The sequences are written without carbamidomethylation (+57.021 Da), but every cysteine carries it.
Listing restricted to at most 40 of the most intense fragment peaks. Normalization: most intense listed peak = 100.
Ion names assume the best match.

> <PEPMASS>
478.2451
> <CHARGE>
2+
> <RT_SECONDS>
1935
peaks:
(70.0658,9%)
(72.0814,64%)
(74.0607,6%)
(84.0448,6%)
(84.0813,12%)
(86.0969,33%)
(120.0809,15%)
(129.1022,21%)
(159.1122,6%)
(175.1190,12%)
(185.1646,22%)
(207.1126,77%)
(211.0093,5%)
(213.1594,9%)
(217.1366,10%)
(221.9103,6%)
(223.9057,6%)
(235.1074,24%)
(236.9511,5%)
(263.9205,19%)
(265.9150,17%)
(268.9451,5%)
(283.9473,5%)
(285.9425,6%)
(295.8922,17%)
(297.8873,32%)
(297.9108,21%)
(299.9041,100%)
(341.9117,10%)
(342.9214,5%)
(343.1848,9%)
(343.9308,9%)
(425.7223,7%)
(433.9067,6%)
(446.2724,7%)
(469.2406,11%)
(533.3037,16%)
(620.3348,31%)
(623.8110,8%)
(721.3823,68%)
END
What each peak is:
ion	m/z
y1	175.1190
y4	446.2724
y5	533.3037
y6	620.3348
y7	721.3823
b2	235.1074
y8-H2O^2	425.7223
a2	207.1126
prec-H2O^2	469.2406
T immonium	74.0607
L/I immonium	86.0969
F immonium	120.0809
Leading candidate: SFTSSSALR
Conf.: almost certain
Modified residues: none | Elemental formula: C40H66N12O15 | Error: -1.5 ppm | Share of listed intensity explained: 41% | Backbone bonds with an ion: 5 of 8 | Protein: Zinc finger protein 670 (ZNF670, Q9BS34) | Position in protein: 345-353 | Protein's organism: Homo sapiens | Neutral mass: 954.476 Da

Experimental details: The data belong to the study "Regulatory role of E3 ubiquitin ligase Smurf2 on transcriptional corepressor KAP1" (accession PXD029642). This sample is of Homo sapiens origin. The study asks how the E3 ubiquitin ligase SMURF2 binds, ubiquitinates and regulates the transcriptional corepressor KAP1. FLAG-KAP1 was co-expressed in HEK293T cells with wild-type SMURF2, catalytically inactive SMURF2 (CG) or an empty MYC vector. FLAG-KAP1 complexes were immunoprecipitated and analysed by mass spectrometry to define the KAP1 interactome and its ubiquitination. The sample: strain: HEK293T; material: cells; genotype: FLAG-KAP1 overexpression. Proteins were digested with trypsin. Mass spectrometer Q Exactive, fragmentation HCD.